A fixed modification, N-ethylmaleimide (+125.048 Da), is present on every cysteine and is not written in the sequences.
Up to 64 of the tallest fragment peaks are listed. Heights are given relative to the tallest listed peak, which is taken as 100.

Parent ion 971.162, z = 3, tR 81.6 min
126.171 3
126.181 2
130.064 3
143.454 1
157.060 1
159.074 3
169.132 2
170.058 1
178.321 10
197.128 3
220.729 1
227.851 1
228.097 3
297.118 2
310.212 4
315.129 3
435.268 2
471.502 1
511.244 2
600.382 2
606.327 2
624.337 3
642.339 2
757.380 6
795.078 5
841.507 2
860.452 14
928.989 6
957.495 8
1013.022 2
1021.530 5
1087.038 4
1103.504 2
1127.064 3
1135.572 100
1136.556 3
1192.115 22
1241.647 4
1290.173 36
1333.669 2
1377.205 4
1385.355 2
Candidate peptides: {"SASSPVLPMQGPPPRPTSWSTTVDIFR": "90%"}
Formula: C130H203N35O39S; Intensity explained: 78%; Bond coverage: 11 of 26; Precursor neutral mass: 2910.464 Da
Peak annotations:
y3	435.268
y16++	928.989
y17++	957.495
y18++	1021.530
y19++	1087.038
y20++	1135.572
y21++	1192.115
y22++	1241.647
y23++	1290.173
y24++	1333.669
y25++	1377.205
b2	159.074
b7	642.339
y18-NH3++	1013.022
y20-NH3++	1127.064
b3-H2O	228.097
b4-H2O	315.129
b6-H2O	511.244
b7-H2O	624.337
internal PV-CO	169.132
internal PV	197.128
internal PVL	310.212

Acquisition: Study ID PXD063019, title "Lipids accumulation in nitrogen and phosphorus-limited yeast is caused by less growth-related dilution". The study's record names Yarrowia lipolytica and Rhodotorula toruloides. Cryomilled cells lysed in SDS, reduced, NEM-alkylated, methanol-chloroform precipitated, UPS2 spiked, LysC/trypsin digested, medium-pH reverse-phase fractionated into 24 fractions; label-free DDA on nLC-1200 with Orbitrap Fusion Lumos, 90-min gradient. Experimental condition: strain: IFO0880; material: cells; method: label-free data-dependent acquisition, Orbitrap Fusion Lumos. Proteins were cut into peptides with trypsin. Fragmented using HCD.